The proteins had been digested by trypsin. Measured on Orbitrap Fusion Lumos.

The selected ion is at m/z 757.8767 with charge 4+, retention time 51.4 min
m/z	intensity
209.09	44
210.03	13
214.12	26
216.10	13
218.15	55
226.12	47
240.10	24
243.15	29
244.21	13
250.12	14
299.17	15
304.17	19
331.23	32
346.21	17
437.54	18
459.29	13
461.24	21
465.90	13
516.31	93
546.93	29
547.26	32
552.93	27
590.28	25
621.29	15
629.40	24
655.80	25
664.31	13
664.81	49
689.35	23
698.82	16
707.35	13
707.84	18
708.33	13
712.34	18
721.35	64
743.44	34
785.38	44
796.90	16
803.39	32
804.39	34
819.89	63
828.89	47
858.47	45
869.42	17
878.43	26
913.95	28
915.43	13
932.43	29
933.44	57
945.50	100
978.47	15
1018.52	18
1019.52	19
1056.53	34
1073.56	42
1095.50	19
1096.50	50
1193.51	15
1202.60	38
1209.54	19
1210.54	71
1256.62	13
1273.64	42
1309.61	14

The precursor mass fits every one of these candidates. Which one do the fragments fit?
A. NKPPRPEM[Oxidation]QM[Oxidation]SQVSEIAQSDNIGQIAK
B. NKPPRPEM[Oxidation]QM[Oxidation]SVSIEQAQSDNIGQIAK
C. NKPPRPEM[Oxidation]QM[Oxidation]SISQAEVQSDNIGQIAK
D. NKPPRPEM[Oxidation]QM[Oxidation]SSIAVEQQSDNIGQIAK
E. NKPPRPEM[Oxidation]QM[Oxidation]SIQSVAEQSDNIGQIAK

Answer: E

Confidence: high, 99%
Annotated peaks: internal-QS at 216.10, y2+ at 218.15, b2-NH3+ at 226.12, b2+ at 243.15, internal-IGQ at 299.17, y3+ at 331.23, y4+ at 459.29, y5+ at 516.31, b14+++ at 552.93, b10++ at 621.29, y6+ at 629.40, b11-H2O++ at 655.80, b11++ at 664.81, b12-H2O++ at 712.34, b12++ at 721.35, y7+ at 743.44, b13++ at 785.38, b14-H2O++ at 819.89, b14++ at 828.89, y8+ at 858.47, b15-H2O++ at 869.42, b15++ at 878.43, b16++ at 913.95, y9+ at 945.50, b17++ at 978.47, y10-NH3+ at 1056.53, y10+ at 1073.56, y11+ at 1202.60, y12-NH3+ at 1256.62, y12+ at 1273.64
Likely also present: GFVNYENVEDAQK, 2+, precursor 756.85. Ions: b3+ at 304.17, y3+ at 346.21, y4+ at 461.24, y5+ at 590.28, y6+ at 689.35, y7+ at 803.39, y8+ at 932.43, y9+ at 1095.50, y10+ at 1209.54